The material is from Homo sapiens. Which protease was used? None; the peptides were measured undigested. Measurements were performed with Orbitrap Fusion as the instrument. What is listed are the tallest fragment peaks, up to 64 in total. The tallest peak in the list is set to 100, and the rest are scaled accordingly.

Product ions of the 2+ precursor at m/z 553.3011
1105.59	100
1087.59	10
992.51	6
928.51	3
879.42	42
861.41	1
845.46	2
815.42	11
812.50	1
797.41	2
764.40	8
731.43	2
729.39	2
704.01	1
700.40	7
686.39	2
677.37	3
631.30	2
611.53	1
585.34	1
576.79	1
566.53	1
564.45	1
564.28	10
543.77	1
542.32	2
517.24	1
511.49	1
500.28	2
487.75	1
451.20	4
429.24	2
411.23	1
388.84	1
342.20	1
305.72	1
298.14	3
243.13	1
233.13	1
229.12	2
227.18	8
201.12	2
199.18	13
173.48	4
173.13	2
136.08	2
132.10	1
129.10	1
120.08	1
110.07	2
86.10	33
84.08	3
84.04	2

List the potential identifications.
{"ILDSLIREM(+15.99)": "99%"}

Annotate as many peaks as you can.
84.04 imm. E-18, 86.10 imm. L/I, 173.13 int SL-28, 199.18 a2, 201.12 int SL, 227.18 b2, 229.12 int LD, 342.20 b3, 411.23 b4-18, 429.24 b4, 451.20 y3, 487.75 y8-18^2+, 500.28 y4-64, 542.32 b5, 564.28 y4, 677.37 y5, 700.40 y6-64, 764.40 y6, 815.42 y7-64, 861.41 y7-18, 879.42 y7, 928.51 y8-64, 992.51 y8, 1105.59 p

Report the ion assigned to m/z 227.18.
That peak, m/z 227.18, is b2: the first 2 residues (IL), charge 1+.